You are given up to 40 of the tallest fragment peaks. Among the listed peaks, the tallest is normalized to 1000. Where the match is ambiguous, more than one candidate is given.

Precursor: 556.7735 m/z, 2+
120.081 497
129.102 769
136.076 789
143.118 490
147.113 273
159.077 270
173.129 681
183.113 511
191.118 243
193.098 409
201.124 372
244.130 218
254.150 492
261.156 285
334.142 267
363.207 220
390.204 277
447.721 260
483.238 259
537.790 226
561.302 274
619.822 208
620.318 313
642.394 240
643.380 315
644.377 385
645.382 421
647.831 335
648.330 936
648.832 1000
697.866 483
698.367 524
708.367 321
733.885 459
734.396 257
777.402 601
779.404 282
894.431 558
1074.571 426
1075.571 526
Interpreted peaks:
m/z 561.302: y4
m/z 708.367: y5 +F
m/z 779.404: y6 +A
m/z 390.204: y6(2+)
m/z 894.431: y7 +D
m/z 447.721: y7(2+)
m/z 483.238: y8(2+) +A
m/z 334.142: b3 +FAD
m/z 191.118: a2
m/z 120.081: immonium F
First choice: FADAFKEER
P(correct): 0.99
Other contenders: none
Molecular formula: C50H73N13O16 | Theoretical neutral mass: 1111.5298 Da | Matched intensity: 19% | Cleavages seen: 5 of 8 | Organism: Cellulophaga lytica | Measured neutral mass: 1111.532 Da | Residues whose order the peaks leave open: K6-R9

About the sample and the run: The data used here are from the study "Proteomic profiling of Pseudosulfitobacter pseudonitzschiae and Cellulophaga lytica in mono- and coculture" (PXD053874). Species listed for the study: Cellulophaga lytica and Pseudosulfitobacter pseudonitzschiae. The sample: material: cells from agar colonies; medium: RMAR agar (1.2% agar). The peptides come from proteins digested with trypsin. Mass spectrometer: Orbitrap Exploris 480. Fragmentation method: HCD.